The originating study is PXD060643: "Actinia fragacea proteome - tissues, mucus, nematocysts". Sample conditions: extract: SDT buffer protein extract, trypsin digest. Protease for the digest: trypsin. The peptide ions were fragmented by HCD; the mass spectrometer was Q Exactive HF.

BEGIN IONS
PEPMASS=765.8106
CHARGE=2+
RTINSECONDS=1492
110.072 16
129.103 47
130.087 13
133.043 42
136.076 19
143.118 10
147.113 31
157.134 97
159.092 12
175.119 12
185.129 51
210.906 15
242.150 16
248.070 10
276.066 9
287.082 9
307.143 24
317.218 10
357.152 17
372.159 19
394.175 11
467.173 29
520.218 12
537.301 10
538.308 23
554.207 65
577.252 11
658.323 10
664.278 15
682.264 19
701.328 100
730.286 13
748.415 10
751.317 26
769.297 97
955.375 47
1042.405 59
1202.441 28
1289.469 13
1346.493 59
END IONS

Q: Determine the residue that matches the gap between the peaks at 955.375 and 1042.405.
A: The residue mass of serine (S) is 87.032, which matches the gap of 87.030.

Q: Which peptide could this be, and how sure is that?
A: ALGSC[Carbamidomethyl]SWSQSC[Carbamidomethyl]C[Carbamidomethyl]K
Assignment confidence: 0.99

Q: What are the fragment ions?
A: 129.103 (y(1)-H2O), 130.087 (y(1)-NH3), 133.043 (C(cam) immonium), 147.113 (y(1)), 157.134 (a(2)), 159.092 (W immonium), 185.129 (b(2)), 242.150 (b(3)), 248.070 (int(SC[Carbamidomethyl])), 307.143 (y(2)), 467.173 (y(3)), 554.207 (y(4)), 682.264 (y(5)), 730.286 (y(12)++), 769.297 (y(6)), 955.375 (y(7)), 1042.405 (y(8)), 1202.441 (y(9)), 1289.469 (y(10)), 1346.493 (y(11))

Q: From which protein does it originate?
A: Tenascin-like (LOC116291011, A0A6P8HC40, Actinia tenebrosa), residues 27 to 39.

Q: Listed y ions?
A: y1, y2, y3, y4, y5, y6, y7, y8, y9, y10, y11 and y12.

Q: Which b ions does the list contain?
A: b2 and b3.